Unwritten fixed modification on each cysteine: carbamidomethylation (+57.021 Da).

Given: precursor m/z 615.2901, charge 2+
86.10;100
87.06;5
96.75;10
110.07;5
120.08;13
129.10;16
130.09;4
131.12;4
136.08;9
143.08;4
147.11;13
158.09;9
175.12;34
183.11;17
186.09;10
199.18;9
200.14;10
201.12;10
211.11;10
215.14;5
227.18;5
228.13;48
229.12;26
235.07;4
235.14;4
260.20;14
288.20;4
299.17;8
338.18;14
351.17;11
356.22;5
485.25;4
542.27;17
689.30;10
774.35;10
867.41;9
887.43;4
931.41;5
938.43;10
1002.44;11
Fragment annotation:
- y1 +R, 175.12
- y2 +Y, 338.18
- y3 +F, 485.25
- y4 +G, 542.27
- y5 +M(+15.99), 689.30
- y7 +NQ, 931.41
- y8 +A, 1002.44
- b2 +LN, 228.13
- b3 +A, 299.17
- y1-NH3, 158.09
- y7-CH4SO, 867.41
- b2-NH3, 211.11
- a2, 200.14
- int. NA, 186.09
- immonium L/I, 86.10
- immonium N, 87.06
- immonium F, 120.08
- immonium Y, 136.08
Likeliest peptide: LNANQM(+15.99)GFYR (confident)
PTMs: oxidation on M6
Calculated monoisotopic mass: 1228.5659 Da
Precursor error: -0.2 ppm
Share of listed intensity explained: 63%
Backbone bonds with an ion: 7 of 9
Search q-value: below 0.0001
Protein match: Aminopeptidase (TRIADDRAFT_63982, B3S0G5)

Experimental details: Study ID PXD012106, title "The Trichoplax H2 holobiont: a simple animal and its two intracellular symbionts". Sample organism: Trichoplax sp. H2. Recorded for this sample: material: whole animals. Digestion enzyme: trypsin. Spectra were acquired by HCD fragmentation; the instrument was Q Exactive.